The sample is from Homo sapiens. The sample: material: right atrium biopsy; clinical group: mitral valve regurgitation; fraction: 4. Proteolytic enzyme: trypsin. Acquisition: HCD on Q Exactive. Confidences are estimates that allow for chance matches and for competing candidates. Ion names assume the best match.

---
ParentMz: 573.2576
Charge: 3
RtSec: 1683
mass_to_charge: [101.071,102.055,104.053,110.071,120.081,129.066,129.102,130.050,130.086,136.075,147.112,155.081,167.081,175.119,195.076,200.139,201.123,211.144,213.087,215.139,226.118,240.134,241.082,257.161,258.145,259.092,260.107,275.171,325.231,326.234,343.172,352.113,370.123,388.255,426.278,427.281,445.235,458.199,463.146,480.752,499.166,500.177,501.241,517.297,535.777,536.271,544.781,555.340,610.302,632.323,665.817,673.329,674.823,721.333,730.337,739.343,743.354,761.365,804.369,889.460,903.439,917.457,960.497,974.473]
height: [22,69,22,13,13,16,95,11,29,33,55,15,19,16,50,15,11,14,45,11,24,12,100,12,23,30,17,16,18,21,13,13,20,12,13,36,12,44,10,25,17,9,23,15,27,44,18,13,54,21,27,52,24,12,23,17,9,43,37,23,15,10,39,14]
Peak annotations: 101.07 is Q immonium, 102.06 is E immonium, 104.05 is M immonium, 129.10 is y1-H2O, 130.09 is y1-NH3, 147.11 is y1, 200.14 is int AK, 213.09 is a2, 241.08 is b2, 257.16 is y2-H2O, 258.15 is y2-NH3, 259.09 is int EE, 260.11 is int MQ, 275.17 is y2, 352.11 is b3-H2O, 370.12 is b3, 388.26 is y3, 445.24 is y7++, 480.75 is y8++, 499.17 is b4, 517.30 is y4, 535.78 is y9-H2O++, 536.27 is y9-NH3++, 544.78 is y9++, 610.30 is y10++, 632.32 is y5, 665.82 is y11-H2O++, 674.82 is y11++, 730.34 is y12-H2O++, 739.34 is y12++, 743.35 is y6-H2O, 761.37 is y6, 889.46 is y7, 960.50 is y8
Best candidate: [Gln->pyro-Glu]-QEEEMQAKEDELQK
Certainty: firm
Formula: C70H112N18O30S; Intensity explained: 63%; Backbone bonds with an ion: 12 of 13; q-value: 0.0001; From protein: Myosin-11 (MYH11, P35749); Position in protein: 850-863; Precursor neutral mass: 1716.751 Da